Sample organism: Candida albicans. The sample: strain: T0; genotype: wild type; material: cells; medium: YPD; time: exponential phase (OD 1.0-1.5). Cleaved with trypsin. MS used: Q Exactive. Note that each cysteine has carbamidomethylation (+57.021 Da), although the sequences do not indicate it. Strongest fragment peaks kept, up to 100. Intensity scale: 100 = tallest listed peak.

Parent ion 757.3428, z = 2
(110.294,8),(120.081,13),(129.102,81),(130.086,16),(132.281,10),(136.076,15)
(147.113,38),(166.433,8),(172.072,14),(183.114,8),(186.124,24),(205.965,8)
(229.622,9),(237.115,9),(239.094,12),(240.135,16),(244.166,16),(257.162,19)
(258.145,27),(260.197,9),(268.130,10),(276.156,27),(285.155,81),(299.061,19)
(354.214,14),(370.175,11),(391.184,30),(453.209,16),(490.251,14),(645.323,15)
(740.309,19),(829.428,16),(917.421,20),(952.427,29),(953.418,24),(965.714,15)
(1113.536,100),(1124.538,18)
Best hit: GKDNFADEFVDEK
Reliability: 99%
Calculated monoisotopic mass: 1512.6733 Da
Precursor mass error: -1.5 ppm
Cleavages seen: 6 of 12
Assignments: 120.081 imm. F, 129.102 y1-H2O+, 130.086 y1-NH3+, 147.113 y1+, 186.124 b2+, 258.145 y2-H2O+, 276.156 y2+, 391.184 y3+, 490.251 y4+, 952.427 y8+